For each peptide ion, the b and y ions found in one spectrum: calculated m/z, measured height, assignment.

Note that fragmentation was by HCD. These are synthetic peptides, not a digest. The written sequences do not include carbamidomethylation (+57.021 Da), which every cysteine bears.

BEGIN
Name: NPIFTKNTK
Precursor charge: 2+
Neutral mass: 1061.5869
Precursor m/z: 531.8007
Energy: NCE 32
peak_mz | relative abundance | ion
738.414 | 999 | y6
474.779 | 919 | y8²⁺
325.187 | 370 | b3
591.346 | 310 | y5
851.499 | 300 | y7
362.203 | 190 | y3
426.253 | 160 | y7²⁺
212.103 | 150 | b2
147.113 | 110 | y1
490.298 | 90 | y4
369.711 | 60 | y6²⁺
248.160 | 50 | y2
948.551 | 40 | y8
472.255 | 30 | b4
815.441 | 20 | b7
END

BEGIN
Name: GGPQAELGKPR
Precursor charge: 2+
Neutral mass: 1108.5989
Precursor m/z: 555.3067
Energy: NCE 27
peak_mz | relative abundance | ion
498.285 | 999 | y9²⁺
770.452 | 400 | y7
699.415 | 360 | y6
457.288 | 300 | y4
272.172 | 280 | y2
570.372 | 270 | y5
411.199 | 130 | b5
526.796 | 120 | y10²⁺
540.241 | 110 | b6
653.325 | 110 | b7
340.162 | 100 | b4
400.267 | 70 | y3
898.510 | 70 | y8
838.442 | 50 | b9
710.347 | 40 | b8
212.103 | 30 | b3
175.119 | 20 | y1
449.759 | 20 | y8²⁺
END

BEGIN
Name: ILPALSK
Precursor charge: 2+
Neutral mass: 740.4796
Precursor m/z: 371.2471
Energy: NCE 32
peak_mz | relative abundance | ion
515.319 | 999 | y5
234.145 | 500 | y2
258.163 | 460 | y5²⁺
347.229 | 450 | y3
418.266 | 370 | y4
227.175 | 200 | b2
147.113 | 160 | y1
628.403 | 50 | y6
END

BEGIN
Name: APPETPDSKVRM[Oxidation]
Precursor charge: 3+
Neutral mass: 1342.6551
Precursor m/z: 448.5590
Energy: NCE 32
peak_mz | relative abundance | ion
588.290 | 999 | y10²⁺
848.429 | 669 | y7
318.679 | 490 | y5²⁺
475.242 | 440 | y8²⁺
169.097 | 350 | b2
424.718 | 300 | y7²⁺
421.223 | 280 | y3
949.477 | 250 | y8
636.350 | 200 | y5
636.816 | 100 | y11²⁺
751.377 | 90 | y6
539.763 | 80 | y9²⁺
1078.520 | 80 | y9
322.154 | 60 | y2
549.318 | 50 | y4
166.053 | 40 | y1
275.163 | 30 | y4²⁺
376.192 | 20 | y6²⁺
496.240 | 20 | b5
266.150 | 10 | b3
END